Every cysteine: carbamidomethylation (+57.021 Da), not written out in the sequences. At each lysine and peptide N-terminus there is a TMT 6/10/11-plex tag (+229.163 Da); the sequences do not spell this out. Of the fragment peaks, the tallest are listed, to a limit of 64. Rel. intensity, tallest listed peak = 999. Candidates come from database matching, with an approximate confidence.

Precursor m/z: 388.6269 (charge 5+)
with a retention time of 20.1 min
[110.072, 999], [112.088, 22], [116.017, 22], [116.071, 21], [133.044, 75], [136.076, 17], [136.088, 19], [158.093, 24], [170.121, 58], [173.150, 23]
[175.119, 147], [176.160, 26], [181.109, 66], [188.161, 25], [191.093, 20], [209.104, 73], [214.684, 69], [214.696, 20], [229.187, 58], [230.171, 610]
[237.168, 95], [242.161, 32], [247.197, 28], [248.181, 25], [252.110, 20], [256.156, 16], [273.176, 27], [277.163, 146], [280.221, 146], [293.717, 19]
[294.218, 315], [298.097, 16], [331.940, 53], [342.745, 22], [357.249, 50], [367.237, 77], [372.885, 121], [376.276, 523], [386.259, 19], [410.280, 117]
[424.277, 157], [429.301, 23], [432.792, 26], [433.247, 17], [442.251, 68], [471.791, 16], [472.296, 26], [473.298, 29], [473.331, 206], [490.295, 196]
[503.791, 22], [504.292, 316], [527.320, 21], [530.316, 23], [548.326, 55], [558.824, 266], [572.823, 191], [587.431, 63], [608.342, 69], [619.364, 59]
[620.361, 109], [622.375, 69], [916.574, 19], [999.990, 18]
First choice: KPYCHAHNPK (prob. 0.99)
PTMs: only the fixed ones; Monoisotopic mass: 1938.0867 Da; Error: +5.9 ppm; Matched intensity: 61%; Bond coverage: 8 of 9; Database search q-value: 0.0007; Protein match: Nebulin-related-anchoring protein (Nrap, Q80XB4); Precursor neutral mass: 1938.098 Da
Ion assignments:
110.072  H immonium
133.044  C(cam) immonium
136.076  Y immonium
181.109  internal HA-28
209.104  internal HA
230.171  tag ion
237.168  y2(2+)
252.110  internal HN
294.218  b1(2+)
298.097  internal CH
342.745  b2(2+)
376.276  y1
424.277  b3(2+)
473.331  y2
504.292  b4(2+)
572.823  b5(2+)
587.431  b1
608.342  b6(2+)

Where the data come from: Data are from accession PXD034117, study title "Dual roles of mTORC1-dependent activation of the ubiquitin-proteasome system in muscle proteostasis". The sample was prepared from Mus musculus. Experimental condition: material: skeletal muscle. Digestion of the proteins employed trypsin. MS used: Q Exactive HF.